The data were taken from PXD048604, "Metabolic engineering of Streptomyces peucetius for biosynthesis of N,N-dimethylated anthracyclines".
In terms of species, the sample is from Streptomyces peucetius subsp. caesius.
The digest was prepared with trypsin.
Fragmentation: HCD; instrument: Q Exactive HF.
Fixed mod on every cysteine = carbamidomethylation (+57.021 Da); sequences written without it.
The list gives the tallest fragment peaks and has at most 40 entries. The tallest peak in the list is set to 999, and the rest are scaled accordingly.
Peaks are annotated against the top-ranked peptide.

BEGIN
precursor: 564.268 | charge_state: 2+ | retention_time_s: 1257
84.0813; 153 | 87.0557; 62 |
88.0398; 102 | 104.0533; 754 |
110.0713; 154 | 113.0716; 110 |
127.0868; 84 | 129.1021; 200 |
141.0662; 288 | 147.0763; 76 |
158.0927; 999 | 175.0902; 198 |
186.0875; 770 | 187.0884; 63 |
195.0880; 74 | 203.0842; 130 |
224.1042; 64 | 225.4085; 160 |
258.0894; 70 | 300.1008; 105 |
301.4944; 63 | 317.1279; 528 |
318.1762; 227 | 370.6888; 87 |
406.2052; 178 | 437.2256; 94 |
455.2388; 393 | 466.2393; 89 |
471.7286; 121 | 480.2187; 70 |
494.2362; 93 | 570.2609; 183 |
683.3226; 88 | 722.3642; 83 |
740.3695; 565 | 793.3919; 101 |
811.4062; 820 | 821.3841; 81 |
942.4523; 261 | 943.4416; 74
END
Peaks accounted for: [(318.1762, "y4"), (455.2388, "y5 +H"), (570.2609, "y6 +D"), (740.3695, "y8 +GL"), (370.6888, "y8^2"), (811.4062, "y9 +A"), (406.2052, "y9^2"), (942.4523, "y10 +M"), (471.7286, "y10^2"), (186.0875, "b2 +NA"), (317.1279, "b3 +M"), (129.1021, "y1-18"), (722.3642, "y8-18"), (793.3919, "y9-18"), (300.1008, "b3-17"), (87.0557, "a1"), (158.0927, "a2"), (175.0902, "internal AM-28"), (195.0880, "internal HG"), (203.0842, "internal AM"), (84.0813, "immonium K-17"), (88.0398, "immonium D"), (104.0533, "immonium M"), (110.0713, "immonium H"), (187.0884, "b2 isotope")]
Match: NAMAGLDHGGGK, 99%
Modified residues: none
Elemental formula: C45H74N16O16S
Matched intensity: 83%
Backbone bonds with an ion: 6 of 11
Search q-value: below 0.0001
Organism: Streptomyces peucetius
Measured neutral mass: 1126.521 Da
Order taken from the database: N1-A2, G5-L6, G9-K12